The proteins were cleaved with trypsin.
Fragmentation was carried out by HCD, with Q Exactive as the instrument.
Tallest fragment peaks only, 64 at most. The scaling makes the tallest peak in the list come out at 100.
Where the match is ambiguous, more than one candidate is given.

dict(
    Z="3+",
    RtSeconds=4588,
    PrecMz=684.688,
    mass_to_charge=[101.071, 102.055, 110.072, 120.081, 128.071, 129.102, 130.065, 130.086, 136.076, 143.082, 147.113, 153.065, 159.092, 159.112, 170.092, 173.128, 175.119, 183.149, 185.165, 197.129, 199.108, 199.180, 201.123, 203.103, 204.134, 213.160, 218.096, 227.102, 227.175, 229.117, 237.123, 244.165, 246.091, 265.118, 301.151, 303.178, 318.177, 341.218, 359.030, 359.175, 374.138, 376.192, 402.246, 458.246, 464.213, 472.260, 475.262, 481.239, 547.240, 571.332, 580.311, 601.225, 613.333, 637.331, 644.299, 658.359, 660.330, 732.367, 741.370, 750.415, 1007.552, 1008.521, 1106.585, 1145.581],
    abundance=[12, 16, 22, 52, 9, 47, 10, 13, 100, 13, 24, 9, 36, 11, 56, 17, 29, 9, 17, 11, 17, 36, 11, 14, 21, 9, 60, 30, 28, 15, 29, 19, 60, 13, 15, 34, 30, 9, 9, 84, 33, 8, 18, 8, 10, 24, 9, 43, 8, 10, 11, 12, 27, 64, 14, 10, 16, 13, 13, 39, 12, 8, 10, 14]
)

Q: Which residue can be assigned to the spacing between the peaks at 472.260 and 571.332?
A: It works out to 99.072, which fits valine (V) (residue mass 99.068).

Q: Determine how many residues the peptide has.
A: Its length is 19 residues.

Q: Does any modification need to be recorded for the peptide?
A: Reportable modification: yes; oxidation on M8.

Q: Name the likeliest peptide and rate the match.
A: {"NMIIVPEM[Oxidation]TGSIIGVYNGK": "firm, 99%"}

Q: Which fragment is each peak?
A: 102.055 -> E immonium, 129.102 -> y1-H2O, 130.086 -> y1-NH3, 136.076 -> Y immonium, 147.113 -> y1, 173.128 -> int(SI-CO), 185.165 -> int(IV-CO), 197.129 -> int(VP), 199.108 -> int(PE-CO), 199.180 -> int(II-CO), 201.123 -> int(SI), 204.134 -> y2, 213.160 -> int(IV), 218.096 -> a2, 227.102 -> int(PE), 227.175 -> int(II), 246.091 -> b2, 301.151 -> y3-NH3, 318.177 -> y3, 359.175 -> b3, 374.138 -> int(PEM[Oxidation]), 464.213 -> y4-NH3, 472.260 -> b4, 481.239 -> y4, 571.332 -> b5, 580.311 -> y5, 637.331 -> y6, 732.367 -> y14-H2O^2+, 741.370 -> y14^2+, 750.415 -> y7, 1007.552 -> y10